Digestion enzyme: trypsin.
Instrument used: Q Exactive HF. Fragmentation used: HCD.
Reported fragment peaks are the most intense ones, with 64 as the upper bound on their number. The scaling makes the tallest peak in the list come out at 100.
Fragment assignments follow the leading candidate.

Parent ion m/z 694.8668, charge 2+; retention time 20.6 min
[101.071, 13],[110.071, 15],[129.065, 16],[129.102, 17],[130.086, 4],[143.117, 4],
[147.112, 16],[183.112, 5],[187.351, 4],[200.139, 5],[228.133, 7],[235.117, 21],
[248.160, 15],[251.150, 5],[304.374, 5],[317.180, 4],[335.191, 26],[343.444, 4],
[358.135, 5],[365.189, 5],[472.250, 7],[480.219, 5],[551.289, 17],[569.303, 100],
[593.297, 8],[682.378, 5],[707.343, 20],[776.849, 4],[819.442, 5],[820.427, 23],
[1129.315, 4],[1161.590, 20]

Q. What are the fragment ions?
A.
mz,ion
147.11,y1 +K
248.16,y2 +T
335.19,y3 +S
472.25,y4 +H
569.30,y5 +P
682.38,y6 +I
819.44,y7 +H
1161.59,y11
129.07,b2 +GA
228.13,b3 +V
707.34,b8
820.43,b9 +I
129.10,y1-H2O
130.09,y1-NH3
317.18,y3-H2O
551.29,y5-H2O
101.07,a2
200.14,a3
235.12,internal PH
251.15,internal LH
365.19,internal GGLH
110.07,imm. H

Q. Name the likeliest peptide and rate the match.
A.
- GAVDGGLHIPHSTK, 99%

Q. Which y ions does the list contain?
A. y1, y2, y3, y4, y5, y6, y7 and y11.

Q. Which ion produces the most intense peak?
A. m/z 569.303 is due to y5, that is, the last 5 residues (PHSTK), charge 1+.